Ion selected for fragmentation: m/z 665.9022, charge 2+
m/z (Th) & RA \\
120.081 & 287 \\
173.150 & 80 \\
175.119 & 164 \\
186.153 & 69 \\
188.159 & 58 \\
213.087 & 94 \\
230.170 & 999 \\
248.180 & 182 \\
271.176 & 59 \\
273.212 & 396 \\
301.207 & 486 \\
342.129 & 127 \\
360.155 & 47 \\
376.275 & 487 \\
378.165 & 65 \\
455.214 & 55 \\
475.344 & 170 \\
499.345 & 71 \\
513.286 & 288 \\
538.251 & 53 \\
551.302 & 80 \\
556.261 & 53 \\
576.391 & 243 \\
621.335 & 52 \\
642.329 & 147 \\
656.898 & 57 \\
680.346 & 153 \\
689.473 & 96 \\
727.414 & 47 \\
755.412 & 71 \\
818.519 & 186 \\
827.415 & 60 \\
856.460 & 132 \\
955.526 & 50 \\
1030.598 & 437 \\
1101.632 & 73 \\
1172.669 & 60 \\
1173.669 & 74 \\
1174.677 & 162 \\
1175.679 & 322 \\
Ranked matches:
  [TMT6plex]-APDELTVK[TMT6plex], probability 99%
Theoretical neutral mass: 1329.7910 Da
Backbone bonds with an ion: 6 of 7
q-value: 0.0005
Organism: Homo sapiens
Observed mass: 1329.790 Da
Termini: one end was not made by the enzyme
Interpreted peaks: 376.275 [y1], 475.344 [y2], 576.391 [y3], 689.473 [y4], 818.519 [y5], 1030.598 [y7], 301.207 [b1], 513.286 [b3], 642.329 [b4], 755.412 [b5], 856.460 [b6], 955.526 [b7], 273.212 [a1], 727.414 [a5], 656.898 [parent-H2O^2], 213.087 [internal PD], 342.129 [internal PDE], 455.214 [internal PDEL], 556.261 [internal PDELT], 230.170 [whole tag]

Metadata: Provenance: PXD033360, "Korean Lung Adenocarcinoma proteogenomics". The origin of the sample is Homo sapiens. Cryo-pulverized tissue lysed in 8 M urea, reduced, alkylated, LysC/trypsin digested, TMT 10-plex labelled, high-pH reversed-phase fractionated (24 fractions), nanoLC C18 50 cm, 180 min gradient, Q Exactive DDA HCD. Experimental condition: material: lung tissue; clinical group: never-smoker lung adenocarcinoma without EGFR or ALK alteration; extract: tryptic peptides, high-pH reversed-phase fraction, global proteome; fraction: 11. Digestion: trypsin. Fragmentation was carried out by HCD, with Q Exactive as the instrument.